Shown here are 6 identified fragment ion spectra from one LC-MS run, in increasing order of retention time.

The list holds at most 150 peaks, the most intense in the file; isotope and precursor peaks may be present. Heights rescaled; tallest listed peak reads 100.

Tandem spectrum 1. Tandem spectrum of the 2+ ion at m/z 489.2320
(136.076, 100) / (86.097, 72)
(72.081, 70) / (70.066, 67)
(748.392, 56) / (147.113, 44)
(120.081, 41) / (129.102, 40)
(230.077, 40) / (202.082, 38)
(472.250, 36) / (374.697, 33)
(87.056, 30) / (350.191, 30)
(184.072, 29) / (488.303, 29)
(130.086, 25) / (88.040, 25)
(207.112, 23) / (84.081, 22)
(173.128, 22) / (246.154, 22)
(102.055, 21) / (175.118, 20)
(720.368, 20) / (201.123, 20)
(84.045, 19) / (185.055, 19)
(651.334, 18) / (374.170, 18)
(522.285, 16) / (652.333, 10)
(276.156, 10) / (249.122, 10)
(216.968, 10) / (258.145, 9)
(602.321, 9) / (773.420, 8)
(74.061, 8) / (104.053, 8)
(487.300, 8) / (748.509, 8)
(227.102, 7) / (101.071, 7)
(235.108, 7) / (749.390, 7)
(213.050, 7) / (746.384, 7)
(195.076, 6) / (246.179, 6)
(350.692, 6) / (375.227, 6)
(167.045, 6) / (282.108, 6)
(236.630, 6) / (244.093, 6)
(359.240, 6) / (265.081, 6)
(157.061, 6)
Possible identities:
1) NDPEFVEK (near certain, 99%)
Theoretical neutral mass: 976.4502 Da
Annotation: 70.066 -> imm(P), 72.081 -> imm(V), 84.045 -> imm(E-H2O), 84.081 -> imm(K-NH3), 87.056 -> a1, 88.040 -> imm(D), 102.055 -> imm(E), 120.081 -> imm(F), 129.102 -> y1-H2O, 130.086 -> y1-NH3, 147.113 -> y1, 202.082 -> a2, 213.050 -> b2-NH3, 227.102 -> int(PE), 230.077 -> b2, 258.145 -> y2-H2O, 276.156 -> y2, 374.170 -> int(PEF), 374.697 -> y6^2, 375.227 -> y3, 522.285 -> y4, 651.334 -> y5, 652.333 -> y5 isotope, 748.392 -> y6, 749.390 -> y6 isotope

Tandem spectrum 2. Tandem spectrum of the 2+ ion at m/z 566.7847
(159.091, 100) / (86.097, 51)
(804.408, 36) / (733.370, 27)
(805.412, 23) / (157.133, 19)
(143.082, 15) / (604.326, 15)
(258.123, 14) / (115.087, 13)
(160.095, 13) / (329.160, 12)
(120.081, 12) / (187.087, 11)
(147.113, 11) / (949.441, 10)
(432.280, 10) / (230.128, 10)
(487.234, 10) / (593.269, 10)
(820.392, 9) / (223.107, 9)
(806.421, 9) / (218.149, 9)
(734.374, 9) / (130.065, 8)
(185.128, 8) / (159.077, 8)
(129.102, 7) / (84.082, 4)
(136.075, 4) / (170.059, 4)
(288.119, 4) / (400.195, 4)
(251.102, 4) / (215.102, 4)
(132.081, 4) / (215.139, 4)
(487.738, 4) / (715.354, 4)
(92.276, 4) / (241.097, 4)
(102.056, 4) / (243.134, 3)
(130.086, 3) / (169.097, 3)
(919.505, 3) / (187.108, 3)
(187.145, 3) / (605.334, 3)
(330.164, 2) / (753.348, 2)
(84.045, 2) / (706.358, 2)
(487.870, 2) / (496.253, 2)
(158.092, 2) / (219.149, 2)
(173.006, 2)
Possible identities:
1) AAWAEGDTLAK (near certain, 99%)
Theoretical neutral mass: 1131.5560 Da
Annotation: 84.045 -> imm(E-H2O), 84.082 -> imm(K-NH3), 86.097 -> imm(L/I), 102.056 -> imm(E), 115.087 -> a2, 129.102 -> y1-H2O, 130.086 -> y1-NH3, 143.082 -> b2, 147.113 -> y1, 157.133 -> int(LA-CO), 159.091 -> imm(W), 160.095 -> imm(W) isotope, 185.128 -> int(LA), 187.145 -> int(TL-CO), 215.139 -> int(TL), 218.149 -> y2, 230.128 -> int(AW-CO), 258.123 -> int(AW), 329.160 -> b3, 330.164 -> int(DTL), 400.195 -> b4, 432.280 -> y4, 487.234 -> y9-NH3^2, 487.738 -> y9-NH3^2 isotope, 604.326 -> y6, 605.334 -> y6 isotope, 715.354 -> y7-H2O, 733.370 -> y7, 734.374 -> y7 isotope, 804.408 -> y8, 805.412 -> y8 isotope, 806.421 -> y8 2nd isotope

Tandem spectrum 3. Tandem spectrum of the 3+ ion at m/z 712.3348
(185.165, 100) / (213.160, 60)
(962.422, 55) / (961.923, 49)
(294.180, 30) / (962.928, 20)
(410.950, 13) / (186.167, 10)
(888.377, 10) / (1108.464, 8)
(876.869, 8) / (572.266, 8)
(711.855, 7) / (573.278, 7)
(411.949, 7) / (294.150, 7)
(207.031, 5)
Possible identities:
1) VIVADKESGQGYSNDYDFK (very likely, 90%)
Theoretical neutral mass: 2133.9855 Da
Annotation: 185.165 -> a2, 186.167 -> a2 isotope, 213.160 -> b2, 294.180 -> y2, 572.266 -> y4, 876.869 -> y15^2, 888.377 -> y7, 961.923 -> y17^2, 962.422 -> y17^2 isotope, 962.928 -> y17^2 2nd isotope, 1108.464 -> y9

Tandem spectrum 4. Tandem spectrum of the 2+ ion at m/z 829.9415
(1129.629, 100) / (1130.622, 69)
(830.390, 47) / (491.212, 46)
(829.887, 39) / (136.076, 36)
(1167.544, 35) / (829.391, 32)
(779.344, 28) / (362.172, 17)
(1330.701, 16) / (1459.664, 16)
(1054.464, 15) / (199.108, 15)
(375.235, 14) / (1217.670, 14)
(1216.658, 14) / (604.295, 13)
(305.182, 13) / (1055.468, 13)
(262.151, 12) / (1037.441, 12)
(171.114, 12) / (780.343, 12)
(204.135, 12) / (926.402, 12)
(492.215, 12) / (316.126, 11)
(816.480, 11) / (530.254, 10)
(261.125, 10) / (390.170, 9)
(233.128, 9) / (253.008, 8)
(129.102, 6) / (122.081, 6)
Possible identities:
1) ITNNSPTDTVQLLSR (very likely, 90%)
Theoretical neutral mass: 1657.8635 Da
Annotation: 262.151 -> y2, 316.126 -> int(NNS), 375.235 -> y3, 530.254 -> b5, 816.480 -> y7, 1129.629 -> y10, 1216.658 -> y11, 1217.670 -> y11 isotope, 1330.701 -> y12
Apparently also in the isolation window: TPYEIQFTDEETGK/2 at m/z 829.38, with 199.108 -> b2, 204.135 -> y2, 305.182 -> y3, 362.172 -> b3, 491.212 -> b4, 604.295 -> b5, 779.344 -> y7, 1054.464 -> y9, 1459.664 -> y12

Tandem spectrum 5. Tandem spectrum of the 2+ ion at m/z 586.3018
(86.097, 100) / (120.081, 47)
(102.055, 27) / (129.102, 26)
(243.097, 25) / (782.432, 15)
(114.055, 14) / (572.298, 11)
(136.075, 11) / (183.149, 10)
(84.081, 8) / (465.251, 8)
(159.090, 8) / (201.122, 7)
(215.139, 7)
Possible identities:
1) [Acetyl]-AEFPLPDNVK (very likely, 90%)
Theoretical neutral mass: 1170.5921 Da
Annotation: 84.081 -> imm(K-NH3), 86.097 -> imm(L/I), 102.055 -> imm(E), 114.055 -> b1, 120.081 -> imm(F), 129.102 -> y1-H2O, 243.097 -> b2, 465.251 -> y8^2, 572.298 -> y5, 782.432 -> y7

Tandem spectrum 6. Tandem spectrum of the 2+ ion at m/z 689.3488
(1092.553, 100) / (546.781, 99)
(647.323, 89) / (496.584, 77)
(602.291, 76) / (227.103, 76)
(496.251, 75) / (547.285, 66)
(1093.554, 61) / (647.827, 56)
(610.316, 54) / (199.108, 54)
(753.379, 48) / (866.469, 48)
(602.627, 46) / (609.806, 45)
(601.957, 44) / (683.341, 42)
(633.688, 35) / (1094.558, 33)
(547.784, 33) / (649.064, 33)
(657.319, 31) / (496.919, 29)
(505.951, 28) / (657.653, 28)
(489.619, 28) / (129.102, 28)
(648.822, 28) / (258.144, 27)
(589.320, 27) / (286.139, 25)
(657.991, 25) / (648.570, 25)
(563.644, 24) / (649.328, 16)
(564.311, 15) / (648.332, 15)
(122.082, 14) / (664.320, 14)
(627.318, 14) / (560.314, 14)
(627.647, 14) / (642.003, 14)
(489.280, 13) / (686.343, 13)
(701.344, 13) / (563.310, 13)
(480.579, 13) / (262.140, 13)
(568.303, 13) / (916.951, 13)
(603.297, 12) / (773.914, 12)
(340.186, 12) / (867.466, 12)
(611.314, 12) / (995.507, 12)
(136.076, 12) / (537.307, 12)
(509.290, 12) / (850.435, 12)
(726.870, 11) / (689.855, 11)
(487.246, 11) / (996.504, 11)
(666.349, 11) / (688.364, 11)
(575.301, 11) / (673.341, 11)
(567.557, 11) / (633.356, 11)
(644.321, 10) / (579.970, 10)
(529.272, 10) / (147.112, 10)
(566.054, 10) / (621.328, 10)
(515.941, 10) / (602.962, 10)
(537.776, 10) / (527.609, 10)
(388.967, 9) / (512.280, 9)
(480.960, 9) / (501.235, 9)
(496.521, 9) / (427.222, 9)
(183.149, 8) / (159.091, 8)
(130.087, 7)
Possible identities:
1) DGIPEISQYLDK (near certain, 99%)
Theoretical neutral mass: 1376.6824 Da
Annotation: 129.102 -> y1-H2O, 130.087 -> y1-NH3, 136.076 -> imm(Y), 147.112 -> y1, 258.144 -> a3, 262.140 -> y2, 286.139 -> b3, 340.186 -> int(IPE), 427.222 -> int(PEIS), 537.776 -> y9-H2O^2, 546.781 -> y9^2, 547.285 -> y9^2 isotope, 547.784 -> y9^2 2nd isotope, 666.349 -> y5, 753.379 -> y6, 866.469 -> y7, 867.466 -> y7 isotope, 995.507 -> y8, 996.504 -> y8 isotope, 1092.553 -> y9, 1093.554 -> y9 isotope, 1094.558 -> y9 2nd isotope

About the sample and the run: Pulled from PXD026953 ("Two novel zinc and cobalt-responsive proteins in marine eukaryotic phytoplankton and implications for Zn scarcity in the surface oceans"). Recorded for this sample: organism: Thalassiosira pseudonana; strain: CCMP1335; material: whole cells; treatment: zinc added (no cobalt); time: log phase; medium: EDTA-buffered trace metal seawater medium. Digestion: trypsin. The data come from Q Exactive.